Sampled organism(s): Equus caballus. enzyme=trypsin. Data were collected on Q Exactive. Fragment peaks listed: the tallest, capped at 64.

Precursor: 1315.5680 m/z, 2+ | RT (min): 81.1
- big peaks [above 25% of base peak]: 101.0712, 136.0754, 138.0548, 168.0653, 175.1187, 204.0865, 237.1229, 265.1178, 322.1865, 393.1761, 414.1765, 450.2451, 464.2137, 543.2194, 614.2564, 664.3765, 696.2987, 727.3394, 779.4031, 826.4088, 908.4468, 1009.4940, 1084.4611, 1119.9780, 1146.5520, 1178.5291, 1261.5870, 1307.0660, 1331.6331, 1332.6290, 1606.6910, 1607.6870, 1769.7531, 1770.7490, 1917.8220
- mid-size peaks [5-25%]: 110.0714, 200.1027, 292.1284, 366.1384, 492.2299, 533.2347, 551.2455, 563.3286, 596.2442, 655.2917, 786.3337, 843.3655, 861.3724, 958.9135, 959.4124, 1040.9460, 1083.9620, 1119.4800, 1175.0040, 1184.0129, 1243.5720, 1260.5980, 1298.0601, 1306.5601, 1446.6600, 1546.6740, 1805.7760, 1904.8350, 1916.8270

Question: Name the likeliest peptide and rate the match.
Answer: TYQASYFYC[Carbamidomethyl]DANHTEDTIQFR
Confidence: 0.99

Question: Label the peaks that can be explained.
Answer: [(664.3765, "y5"), (1146.5520, "y9"), (1009.4940, "y8"), (450.2451, "y3"), (393.1761, "b3"), (237.1229, "a2"), (1607.6870, "y13 isotope"), (101.0712, "imm. Q"), (1332.6290, "y11 isotope"), (1770.7490, "y14 isotope"), (175.1187, "y1"), (1331.6331, "y11"), (779.4031, "y6"), (908.4468, "y7"), (1917.8220, "y15 isotope"), (696.2987, "b6-H2O"), (1769.7531, "y14"), (322.1865, "y2"), (1119.9780, "y18^2+ isotope"), (1606.6910, "y13"), (1084.4611, "y17^2+ isotope"), (136.0754, "imm. Y"), (265.1178, "b2"), (464.2137, "b4"), (959.4124, "y15^2+ isotope"), (1175.0040, "y19-NH3^2+"), (1260.5980, "y10"), (292.1284, "int. YQ"), (1306.5601, "precursor-H2O^2+"), (200.1027, "int. QA"), (1446.6600, "y12"), (1243.5720, "y10-NH3"), (563.3286, "y4"), (533.2347, "b5-H2O"), (1916.8270, "y15"), (1119.4800, "y18^2+"), (551.2455, "b5"), (958.9135, "y15^2+"), (843.3655, "b7-H2O"), (1083.9620, "y17^2+"), (110.0714, "imm. H"), (861.3724, "b7")]
Probably mixed in: EFHEAIVC[Carbamidomethyl]VGMDKSEIMYTDEK (2+, m/z 1316.10): b3 414.1765, y4 492.2299, b4 543.2194, b5 614.2564, y5 655.2917, b6 727.3394, y6 786.3337, b7 826.4088, y13 1546.6740, y15 1805.7760, y16 1904.8350